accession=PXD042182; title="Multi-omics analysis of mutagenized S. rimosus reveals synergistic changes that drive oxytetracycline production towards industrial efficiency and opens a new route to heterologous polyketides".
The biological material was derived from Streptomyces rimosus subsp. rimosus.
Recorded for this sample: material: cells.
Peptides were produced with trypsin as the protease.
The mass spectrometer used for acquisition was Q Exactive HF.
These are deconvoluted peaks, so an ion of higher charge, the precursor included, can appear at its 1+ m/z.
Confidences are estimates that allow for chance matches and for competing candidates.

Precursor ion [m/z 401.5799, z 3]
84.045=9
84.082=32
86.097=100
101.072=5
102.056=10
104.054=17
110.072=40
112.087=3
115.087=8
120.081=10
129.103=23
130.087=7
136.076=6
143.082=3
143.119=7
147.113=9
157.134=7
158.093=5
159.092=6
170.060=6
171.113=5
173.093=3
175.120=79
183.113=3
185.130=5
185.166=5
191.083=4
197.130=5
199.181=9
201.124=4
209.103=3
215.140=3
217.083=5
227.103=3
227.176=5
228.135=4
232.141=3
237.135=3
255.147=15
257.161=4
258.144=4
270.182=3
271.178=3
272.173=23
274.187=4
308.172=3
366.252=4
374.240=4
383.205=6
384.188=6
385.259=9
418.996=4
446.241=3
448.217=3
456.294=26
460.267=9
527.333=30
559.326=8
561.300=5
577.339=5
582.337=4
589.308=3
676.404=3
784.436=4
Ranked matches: {"KYALTVAALPR": "99%"}
Mods: none
Calculated mass: 1201.7183 Da
Error: -0.4 ppm
Intensity explained: 60%
Source protein: Trans-aconitate 2-methyltransferase (tam1, A0ABY3YT96)
Taxon: Streptomyces rimosus
Order taken from the database: K1-T5
Peak annotations:
84.082	imm. K-NH3
86.097	imm. L/I
112.087	imm. R-NH3
115.087	int(AA-CO)
136.076	imm. Y
143.082	int(AA)
143.119	int(VA-CO)
157.134	int(AL-CO)
158.093	y1-NH3
171.113	int(VA)
175.120	y1
183.113	int(TV-H2O)
185.130	int(AL)
197.130	int(LT-H2O)
201.124	int(TV)
215.140	int(LT)
255.147	y2-NH3
272.173	y2
385.259	y3
456.294	y4
527.333	y5
559.326	b5-H2O
577.339	b5
676.404	b6